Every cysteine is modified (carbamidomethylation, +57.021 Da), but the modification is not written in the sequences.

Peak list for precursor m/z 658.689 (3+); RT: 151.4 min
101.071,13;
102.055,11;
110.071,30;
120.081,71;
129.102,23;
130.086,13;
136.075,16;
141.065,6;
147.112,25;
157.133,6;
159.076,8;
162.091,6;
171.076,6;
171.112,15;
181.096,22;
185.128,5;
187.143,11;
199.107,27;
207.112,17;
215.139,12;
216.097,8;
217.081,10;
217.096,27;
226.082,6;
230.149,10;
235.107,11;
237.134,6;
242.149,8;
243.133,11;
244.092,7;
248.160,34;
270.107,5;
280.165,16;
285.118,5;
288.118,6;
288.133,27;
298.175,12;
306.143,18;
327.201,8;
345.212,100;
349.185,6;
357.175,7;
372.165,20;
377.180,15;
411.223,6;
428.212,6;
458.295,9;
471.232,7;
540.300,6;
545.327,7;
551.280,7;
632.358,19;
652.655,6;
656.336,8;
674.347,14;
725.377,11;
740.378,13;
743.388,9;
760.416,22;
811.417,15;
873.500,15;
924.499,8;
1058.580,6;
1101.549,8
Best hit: FSAAPTVLENALQSSIPTK
Estimated confidence: 99%
Modifications: none
Formula: C88H144N22O29
Calculated mass: 1973.0470 Da
Measured neutral mass: 1973.045 Da
Residues the ladder does not order: F1-S2, P5-V7, L8-E9, N10-A11
Peak assignments: 101.07 -> Imm-Q; 102.06 -> Imm-E; 120.08 -> Imm-F; 129.10 -> y1-H2O; 130.09 -> y1-NH3; 141.07 -> internal SA-H2O; 147.11 -> y1; 157.13 -> internal AL-CO; 159.08 -> internal SA; 171.11 -> internal PT-CO; 181.10 -> internal PT-H2O; 185.13 -> internal AL; 199.11 -> internal PT; 207.11 -> a2; 215.14 -> internal LE-CO; 216.10 -> internal QS; 217.10 -> b2-H2O; 226.08 -> internal EN-H2O; 230.15 -> y2-H2O; 235.11 -> b2; 242.15 -> internal LQ; 243.13 -> internal LE; 244.09 -> internal EN; 248.16 -> y2; 280.17 -> internal PTV-H2O; 288.13 -> b3-H2O; 298.18 -> internal PTV; 306.14 -> b3; 327.20 -> y3-H2O; 345.21 -> y3; 349.19 -> a4; 357.18 -> internal LEN; 377.18 -> b4; 428.21 -> internal LENA; 458.30 -> y4; 540.30 -> internal PTVLE; 545.33 -> y5; 632.36 -> y6; 656.34 -> b7-H2O; 674.35 -> b7; 743.39 -> y7-NH3; 760.42 -> y7; 873.50 -> y8; 1058.58 -> y10; 1101.55 -> b11
Another precursor seems to contribute: AYHVFTNDTLASEIYTK, charge 3, m/z 658.33; its peaks: 372.17 -> b3; 411.22 -> y3; 471.23 -> b4; 740.38 -> y6; 811.42 -> y7; 924.50 -> y8

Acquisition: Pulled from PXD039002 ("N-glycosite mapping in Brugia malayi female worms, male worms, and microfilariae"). Sampled organism(s): Brugia malayi. The study maps N-linked glycosylation sites across the proteome of the filarial parasite Brugia malayi at three host stages: adult female worms, adult male worms and microfilariae. Tryptic peptides were deglycosylated with PNGase F in 18O water, either without enrichment (total) or after Fbs1-GYR enrichment of N-glycopeptides. Each stage sample was a pooled lysate analysed in technical triplicate. The sample: material: whole worms; time: adult male; treatment: PNGase F deglycosylation in 18O water; extract: total tryptic peptides (no enrichment). The proteins had been digested by trypsin. Note that the instrument was Q Exactive.